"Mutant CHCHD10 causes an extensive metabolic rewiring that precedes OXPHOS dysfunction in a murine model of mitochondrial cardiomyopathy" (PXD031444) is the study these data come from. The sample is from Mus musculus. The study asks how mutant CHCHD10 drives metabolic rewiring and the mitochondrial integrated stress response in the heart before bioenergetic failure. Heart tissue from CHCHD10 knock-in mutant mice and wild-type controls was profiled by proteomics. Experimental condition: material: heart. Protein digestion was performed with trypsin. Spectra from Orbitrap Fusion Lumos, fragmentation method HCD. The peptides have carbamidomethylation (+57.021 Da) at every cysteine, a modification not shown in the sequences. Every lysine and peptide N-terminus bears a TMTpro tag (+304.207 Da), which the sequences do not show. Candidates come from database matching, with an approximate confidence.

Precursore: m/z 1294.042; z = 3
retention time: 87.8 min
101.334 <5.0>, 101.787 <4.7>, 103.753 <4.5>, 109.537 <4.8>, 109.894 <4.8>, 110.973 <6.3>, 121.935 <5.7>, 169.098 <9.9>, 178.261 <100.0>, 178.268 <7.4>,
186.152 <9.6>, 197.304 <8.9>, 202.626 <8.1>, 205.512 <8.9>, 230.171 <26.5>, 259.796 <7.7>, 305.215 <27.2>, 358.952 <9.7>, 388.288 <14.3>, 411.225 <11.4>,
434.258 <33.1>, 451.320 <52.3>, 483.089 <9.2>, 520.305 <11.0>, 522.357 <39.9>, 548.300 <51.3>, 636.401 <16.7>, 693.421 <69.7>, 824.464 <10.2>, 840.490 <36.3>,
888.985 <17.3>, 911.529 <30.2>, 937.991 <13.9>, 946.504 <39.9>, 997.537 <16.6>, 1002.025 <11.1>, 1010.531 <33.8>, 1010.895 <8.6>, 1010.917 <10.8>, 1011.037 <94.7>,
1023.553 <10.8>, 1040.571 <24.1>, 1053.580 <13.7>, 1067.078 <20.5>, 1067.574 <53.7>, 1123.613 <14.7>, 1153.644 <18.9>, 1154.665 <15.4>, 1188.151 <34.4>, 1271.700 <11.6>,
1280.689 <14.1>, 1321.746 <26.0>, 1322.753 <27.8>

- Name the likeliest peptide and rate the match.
  1. ENPNANKGTLEDQIIQANPALEAFGNAK [0.99]

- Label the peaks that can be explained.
  169.098 -> int(PA), 305.215 -> tag ion, 411.225 -> int(PALE), 434.258 -> b(1), 451.320 -> y(1), 520.305 -> a(2), 522.357 -> y(2), 548.300 -> b(2), 636.401 -> y(3), 693.421 -> y(4), 824.464 -> b(10)++, 840.490 -> y(5), 888.985 -> b(11)++, 911.529 -> y(6), 937.991 -> b(12)-NH3++, 946.504 -> b(12)++, 1002.025 -> b(13)-NH3++, 1010.531 -> b(13)++, 1023.553 -> y(7)-NH3, 1040.571 -> y(7), 1067.078 -> b(14)++, 1123.613 -> b(15)++, 1153.644 -> y(8), 1321.746 -> y(10), 1322.753 -> y(10) iso1

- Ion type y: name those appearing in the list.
  y1, y2, y3, y4, y5, y6, y7, y8 and y10.

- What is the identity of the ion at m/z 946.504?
  The identity of the m/z 946.504 peak is b(12)++: the first 12 residues (ENPNANKGTLED), charge 2+.

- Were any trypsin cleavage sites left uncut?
  Uncut after K7; total 1.

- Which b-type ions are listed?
  b1, b2, b10, b11, b12, b13, b14 and b15.